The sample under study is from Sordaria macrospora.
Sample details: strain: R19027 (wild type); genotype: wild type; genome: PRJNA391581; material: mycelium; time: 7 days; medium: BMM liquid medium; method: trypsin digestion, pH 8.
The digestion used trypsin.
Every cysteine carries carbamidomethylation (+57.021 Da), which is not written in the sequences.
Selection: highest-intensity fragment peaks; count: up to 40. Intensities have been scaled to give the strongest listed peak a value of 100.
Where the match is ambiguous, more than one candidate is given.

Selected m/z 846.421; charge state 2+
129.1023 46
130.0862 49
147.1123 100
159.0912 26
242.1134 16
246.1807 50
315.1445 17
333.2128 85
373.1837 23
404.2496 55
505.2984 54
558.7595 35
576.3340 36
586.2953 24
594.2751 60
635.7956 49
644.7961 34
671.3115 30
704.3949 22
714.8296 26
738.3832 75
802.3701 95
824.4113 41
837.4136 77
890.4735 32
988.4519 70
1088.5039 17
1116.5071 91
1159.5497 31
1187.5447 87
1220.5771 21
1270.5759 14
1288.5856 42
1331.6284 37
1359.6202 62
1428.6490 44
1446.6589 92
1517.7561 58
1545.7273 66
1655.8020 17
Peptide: TDRVNSEWQATASVK
Reliability: confident
Next best: none
Mods: none | Elemental formula: C71H114N22O26 | Calculated mass: 1690.8275 Da | Organism: Sordaria macrospora | Precursor neutral mass: 1690.827 Da
Fragment matches:
mz,ion
147.1123,y1
246.1807,y2
333.2128,y3
404.2496,y4
505.2984,y5
576.3340,y6
704.3949,y7
890.4735,y8
1220.5771,y11
738.3832,y13^2
373.1837,b3
586.2953,b5
802.3701,b7
988.4519,b8
1116.5071,b9
558.7595,b9^2
1187.5447,b10
594.2751,b10^2
1288.5856,b11
644.7961,b11^2
1359.6202,b12
1446.6589,b13
1545.7273,b14
129.1023,y1-H2O
130.0862,y1-NH3
1270.5759,b11-H2O
635.7956,b11-H2O^2
671.3115,b12-H2O^2
1428.6490,b13-H2O
714.8296,b13-H2O^2
1088.5039,a9
1159.5497,a10
1331.6284,a12
837.4136,precursor-H2O^2
315.1445,int(WQ)
159.0912,imm W